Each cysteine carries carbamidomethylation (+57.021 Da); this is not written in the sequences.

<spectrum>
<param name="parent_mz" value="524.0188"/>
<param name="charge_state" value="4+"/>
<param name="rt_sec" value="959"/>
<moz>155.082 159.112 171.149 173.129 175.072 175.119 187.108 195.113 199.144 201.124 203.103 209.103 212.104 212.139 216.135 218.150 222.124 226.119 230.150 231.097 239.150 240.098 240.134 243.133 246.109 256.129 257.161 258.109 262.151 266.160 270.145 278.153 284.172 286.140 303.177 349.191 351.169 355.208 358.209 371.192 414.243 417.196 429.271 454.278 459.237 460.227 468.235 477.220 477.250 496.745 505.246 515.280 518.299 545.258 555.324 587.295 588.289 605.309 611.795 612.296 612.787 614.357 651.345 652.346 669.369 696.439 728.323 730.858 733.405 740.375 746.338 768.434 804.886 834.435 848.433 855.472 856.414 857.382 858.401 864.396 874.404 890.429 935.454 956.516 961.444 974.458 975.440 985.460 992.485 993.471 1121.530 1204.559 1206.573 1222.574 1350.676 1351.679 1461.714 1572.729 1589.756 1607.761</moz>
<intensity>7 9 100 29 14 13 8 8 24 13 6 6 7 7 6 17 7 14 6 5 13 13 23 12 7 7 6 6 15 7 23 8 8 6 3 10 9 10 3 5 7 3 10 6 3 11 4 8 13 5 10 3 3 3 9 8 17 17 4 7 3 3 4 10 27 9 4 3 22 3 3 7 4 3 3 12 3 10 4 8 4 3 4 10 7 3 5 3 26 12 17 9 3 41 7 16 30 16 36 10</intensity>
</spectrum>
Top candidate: VVSSIEQKTEGSDKQQMAK
Estimated probability: 0.99
PTMs: none
Matched intensity: 50%
Bonds covered: 13 of 18
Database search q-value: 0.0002
Stretches of unproven order: S3-I5, E6-Q7, A18-K19
Peaks accounted for: {"VS-CO internal": 159.112, "a2": 171.149, "SS internal": 175.072, "VS internal": 187.108, "b2": 199.144, "y2-NH3": 201.124, "TE-CO internal": 203.103, "KT-H2O internal": 212.139, "y2": 218.150, "KT internal": 230.150, "TE internal": 231.097, "EQ-H2O internal": 240.098, "IE internal": 243.133, "QK internal": 257.161, "EQ internal": 258.109, "y3": 349.191, "QKT internal": 358.209, "IEQ internal": 371.192, "SSIE internal": 417.196, "y4-H2O": 459.237, "y4-NH3": 460.227, "y8++": 468.235, "y4": 477.250, "y9++": 496.745, "y5": 605.309, "y11++": 611.795, "y13-H2O++": 730.858, "y6": 733.405, "y7": 848.433, "y9": 992.485, "y10": 1121.530, "y11-H2O": 1204.559, "y11": 1222.574, "y12": 1350.676, "y13-NH3": 1461.714, "y14-H2O": 1589.756, "y14": 1607.761}

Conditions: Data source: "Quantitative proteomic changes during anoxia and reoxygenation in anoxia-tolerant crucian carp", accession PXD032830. The sample: organism: Carassius carassius. Protease: trypsin. For these measurements the instrument was Q Exactive.